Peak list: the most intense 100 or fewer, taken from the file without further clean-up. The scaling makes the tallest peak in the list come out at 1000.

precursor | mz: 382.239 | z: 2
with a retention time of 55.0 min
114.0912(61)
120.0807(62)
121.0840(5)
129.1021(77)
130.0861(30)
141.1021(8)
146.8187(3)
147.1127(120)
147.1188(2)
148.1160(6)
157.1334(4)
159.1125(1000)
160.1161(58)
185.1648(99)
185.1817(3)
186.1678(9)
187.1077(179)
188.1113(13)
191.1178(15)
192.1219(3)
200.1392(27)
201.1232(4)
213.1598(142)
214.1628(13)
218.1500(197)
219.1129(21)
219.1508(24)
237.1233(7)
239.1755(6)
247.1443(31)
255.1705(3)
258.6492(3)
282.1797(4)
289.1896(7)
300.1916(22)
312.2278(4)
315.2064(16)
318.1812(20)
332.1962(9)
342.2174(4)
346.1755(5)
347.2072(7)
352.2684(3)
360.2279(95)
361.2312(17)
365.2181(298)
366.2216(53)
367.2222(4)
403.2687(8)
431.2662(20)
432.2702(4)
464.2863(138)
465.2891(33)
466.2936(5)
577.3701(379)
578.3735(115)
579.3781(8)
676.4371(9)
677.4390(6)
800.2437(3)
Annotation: 159.1125 a2, 577.3701 y5, 365.2181 y3, 218.1500 y2, 187.1077 b2, 213.1598 VL internal, 464.2863 y4, 147.1127 y1, 578.3735 y5 M+1, 185.1648 VL-CO internal, 360.2279 LVF internal, 129.1021 y1-H2O, 120.0807 imm(F), 160.1161 a2 M+1, 366.2216 y3 M+1, 465.2891 y4 M+1, 247.1443 VF internal, 130.0861 y1-NH3, 200.1392 y2-H2O, 219.1508 VF-CO internal, 300.1916 b3, 219.1129 FA internal, 431.2662 LVFA internal, 318.1812 VFA internal, 361.2312 LVF internal M+1, 191.1178 FA-CO internal, 188.1113 b2 M+1, 214.1628 VL internal M+1, 676.4371 y6, 186.1678 VL-CO internal M+1, 579.3781 y5 M+2, 347.2072 y3-H2O, 289.1896 y5++, 677.4390 y6 M+1, 148.1160 y1 M+1, 121.0840 imm(F) M+1, 466.2936 y4 M+2, 367.2222 y3 M+2, 282.1797 b3-H2O, 201.1232 y2-NH3, 312.2278 VLV internal, 432.2702 LVFA internal M+1, 192.1219 FA-CO internal M+1
Sequence: SVLVFAK
How sure: almost certain, 98%
Also possible: -
Formula: C37H62N8O9
Calculated mass: 762.4640 Da
Backbone bonds with an ion: 6 of 6
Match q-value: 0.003
From protein: Large ribosomal subunit protein uL1 (rplA, A0A857DFP6)
Precursor neutral mass: 762.463 Da
Stretches of unproven order: none

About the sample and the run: The digestion used trypsin. Acquisition: HCD on Orbitrap Exploris 480.